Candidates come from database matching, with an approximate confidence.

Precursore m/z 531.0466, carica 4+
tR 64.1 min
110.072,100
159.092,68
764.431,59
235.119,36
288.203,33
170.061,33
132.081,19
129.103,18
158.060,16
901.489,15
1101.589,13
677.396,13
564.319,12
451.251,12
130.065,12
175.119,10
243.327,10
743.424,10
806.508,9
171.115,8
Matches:
1. WSKPHVATLSLHSLFELR, highly likely
PTMs: none
Chemical formula: C99H153N27O25
Share of listed intensity explained: 73%
Protein: Electrogenic sodium bicarbonate cotransporter 1 (SLC4A4, Q9Y6R1)
Species: Homo sapiens
Residues the ladder does not order: W1-H5, V6-L11, F15-E16
Fragment annotation:
110.072 H immonium
159.092 W immonium
175.119 y(1)
235.119 int. PH
288.203 y(2)
451.251 y(7)²⁺
564.319 y(4)
677.396 y(5)
743.424 y(13)²⁺
764.431 y(6)
901.489 y(7)

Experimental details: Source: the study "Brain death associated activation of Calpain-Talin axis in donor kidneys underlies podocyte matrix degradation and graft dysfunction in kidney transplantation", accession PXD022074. The sample under study is from Homo sapiens. Conditions of this sample: run type: fraction series; material: kidney cortex biopsy, pooled; fraction: gel slice 06. The enzyme used for digestion was trypsin. Spectrometer: Q Exactive HF.